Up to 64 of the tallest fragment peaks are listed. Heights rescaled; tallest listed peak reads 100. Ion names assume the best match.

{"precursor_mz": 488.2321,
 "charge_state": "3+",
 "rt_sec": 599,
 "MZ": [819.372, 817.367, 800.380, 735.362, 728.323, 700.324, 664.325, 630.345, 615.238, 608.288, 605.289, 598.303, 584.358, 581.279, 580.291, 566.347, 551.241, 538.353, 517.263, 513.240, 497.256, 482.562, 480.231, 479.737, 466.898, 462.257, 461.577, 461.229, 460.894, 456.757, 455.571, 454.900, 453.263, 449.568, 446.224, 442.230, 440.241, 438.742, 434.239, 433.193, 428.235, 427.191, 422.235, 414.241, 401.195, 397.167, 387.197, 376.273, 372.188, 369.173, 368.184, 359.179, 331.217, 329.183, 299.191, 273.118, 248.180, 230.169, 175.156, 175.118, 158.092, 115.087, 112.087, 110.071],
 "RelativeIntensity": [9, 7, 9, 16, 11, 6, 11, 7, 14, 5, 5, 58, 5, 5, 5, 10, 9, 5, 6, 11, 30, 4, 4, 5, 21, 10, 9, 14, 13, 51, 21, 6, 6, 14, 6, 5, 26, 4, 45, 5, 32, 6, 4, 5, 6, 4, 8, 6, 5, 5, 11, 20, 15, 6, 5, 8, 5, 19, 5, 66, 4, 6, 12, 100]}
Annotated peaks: 175.118 y1 +R, 497.256 y4 +GHQ, 598.303 y5 +T, 735.362 y6 +H, 368.184 y6^2, 397.167 b1 +[TMT6plex]-S[Phospho], 615.238 b3 +M[Oxidation]A, 728.323 b4 +L, 433.193 b5^2 +H, 158.092 y1-17, 480.231 y4-17, 580.291 y5-18, 581.279 y5-17, 359.179 y6-18^2, 446.224 b2-98, 517.263 b3-98, 551.241 b3-64, 630.345 b4-98, 664.325 b4-64, 369.173 a1, 700.324 a4, 455.571 prec-98^3, 466.898 prec-64^3, 110.071 Imm-H, 112.087 Imm-R-17, 230.169 tag ion
Proposed peptide: [TMT6plex]-S[Phospho]M[Oxidation]ALHTGHQR
Match probability: 0.99
Mods: a TMT 6/10/11-plex tag on the N-terminus, phosphorylation on S1 and oxidation on M2; Chemical formula: C54[13C]4H97N19[15N]O20PS; Calculated monoisotopic mass: 1461.6751 Da; Mass error: -0.4 ppm; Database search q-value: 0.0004; Organism: Danio rerio

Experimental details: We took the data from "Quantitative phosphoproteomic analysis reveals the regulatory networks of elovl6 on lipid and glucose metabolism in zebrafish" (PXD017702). The material is from Danio rerio. The digestion used trypsin. Fragmentation: HCD; instrument: Q Exactive Plus.